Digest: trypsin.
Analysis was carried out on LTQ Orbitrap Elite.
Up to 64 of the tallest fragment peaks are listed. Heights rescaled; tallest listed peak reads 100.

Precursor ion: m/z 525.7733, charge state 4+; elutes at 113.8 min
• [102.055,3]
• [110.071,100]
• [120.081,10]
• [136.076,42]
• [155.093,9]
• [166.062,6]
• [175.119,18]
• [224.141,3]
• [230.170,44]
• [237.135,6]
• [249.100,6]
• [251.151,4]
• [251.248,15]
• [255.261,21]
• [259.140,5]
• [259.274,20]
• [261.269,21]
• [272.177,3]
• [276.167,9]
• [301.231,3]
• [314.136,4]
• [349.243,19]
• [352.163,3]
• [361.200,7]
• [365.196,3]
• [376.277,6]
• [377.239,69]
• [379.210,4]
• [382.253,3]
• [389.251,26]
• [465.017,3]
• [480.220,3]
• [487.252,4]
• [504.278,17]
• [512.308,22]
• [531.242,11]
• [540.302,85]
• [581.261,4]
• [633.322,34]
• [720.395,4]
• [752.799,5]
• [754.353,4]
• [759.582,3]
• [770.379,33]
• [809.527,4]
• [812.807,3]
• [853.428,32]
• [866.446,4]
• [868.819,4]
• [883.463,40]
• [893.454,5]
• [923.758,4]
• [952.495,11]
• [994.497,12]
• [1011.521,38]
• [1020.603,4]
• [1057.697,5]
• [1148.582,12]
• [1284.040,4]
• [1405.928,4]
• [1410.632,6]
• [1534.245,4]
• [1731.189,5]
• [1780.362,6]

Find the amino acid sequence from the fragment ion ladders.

Precursor (4+) at m/z 525.7733: neutral mass 2099.064 Da.

y series | from C-terminus | start H2O + H+ (19.018):
y1 175.119: +156.101 = R
y2 276.167: +101.048 = T
y3 389.251: +113.084 = L/I
y4 504.278: +115.027 = D
y5 633.322: +129.044 = E
y6 770.379: +137.057 = H
y7 883.463: +113.084 = L/I
y8 1011.521: +128.058 = Q
y9 1148.582: +137.061 = H
Delta mass, final y ion to intact peptide (MH+): 951.49 = residues not identified by this step

b ions, from the N-terminus, starting at a proton (1.007):
b1 377.239: +376.232 = F with the terminal +229.16
b2 540.302: +163.063 = Y
b 853.428: +313.126 = residues not identified by this step
b 952.495: +99.067 = V

What the steps support is [TMT6plex]-FY[313.126 Da]VHQLHEDLTR; they leave the rest open. L stands for leucine or isoleucine, which have the same mass.

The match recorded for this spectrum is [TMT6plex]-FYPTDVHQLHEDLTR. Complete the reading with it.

313.126: PTD, 313.127 by calculation
Peptide mass: 2099.064 Da (calculated).

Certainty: very high
Peak annotations: E immonium at 102.055, H immonium at 110.071, F immonium at 120.081, Y immonium at 136.076, y1 at 175.119, intact tag at 230.170, int VH at 237.135, int LH at 251.151, y2-NH3 at 259.140, y2 at 276.167, int PTD at 314.136, a1 at 349.243, int DVH at 352.163, int VHQ at 365.196, b1 at 377.239, int HQL at 379.210, y3 at 389.251, int DVHQ at 480.220, y4-NH3 at 487.252, y4 at 504.278, a2 at 512.308, b2 at 540.302, y5 at 633.322, b4-H2O at 720.395, y6 at 770.379, b5 at 853.428, y7 at 883.463, b6 at 952.495, y8-NH3 at 994.497, y8 at 1011.521, y9 at 1148.582